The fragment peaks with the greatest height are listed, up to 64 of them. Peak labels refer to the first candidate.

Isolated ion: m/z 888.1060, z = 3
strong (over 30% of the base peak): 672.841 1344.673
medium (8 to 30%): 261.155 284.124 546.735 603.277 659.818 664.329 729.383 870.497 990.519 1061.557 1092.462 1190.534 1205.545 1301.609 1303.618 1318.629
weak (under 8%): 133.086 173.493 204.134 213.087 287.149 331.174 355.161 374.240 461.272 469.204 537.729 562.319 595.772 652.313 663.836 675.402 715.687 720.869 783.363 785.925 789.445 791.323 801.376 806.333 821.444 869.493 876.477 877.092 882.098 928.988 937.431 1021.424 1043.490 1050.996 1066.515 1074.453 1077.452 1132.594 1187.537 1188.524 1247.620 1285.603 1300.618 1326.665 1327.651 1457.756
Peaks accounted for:
mz,ion
204.134,y2
213.087,internal PD
261.155,y3
284.124,internal PDA
355.161,internal PDAA
374.240,y4
461.272,y5
469.204,internal PDAAN
562.319,y6
663.836,y14-H2O²⁺
664.329,y14-NH3²⁺
672.841,y14²⁺
675.402,y7
720.869,y15-NH3²⁺
729.383,y15²⁺
785.925,y16²⁺
789.445,y8
806.333,b8
821.444,y17²⁺
876.477,y9
882.098,prec-H2O³⁺
928.988,y19²⁺
990.519,y10
1021.424,b10
1061.557,y11
1074.453,b11-H2O
1092.462,b11
1132.594,y12
1187.537,b12-H2O
1188.524,b12-NH3
1205.545,b12
1247.620,y13
1300.618,b13-H2O
1301.609,b13-NH3
1318.629,b13
1326.665,y14-H2O
1327.651,y14-NH3
1344.673,y14
1457.756,y15
ID: NGDSGM(diox)LVNTALLPDAANSNITSIGGK (85%)
Theoretical neutral mass: 2661.2916 Da; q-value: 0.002; Observed mass: 2661.296 Da; Order not shown by the fragments: N1-V8, N9-T10, G26-K27

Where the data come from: Digested with trypsin. Fragmentation by HCD; spectra measured on Orbitrap Fusion.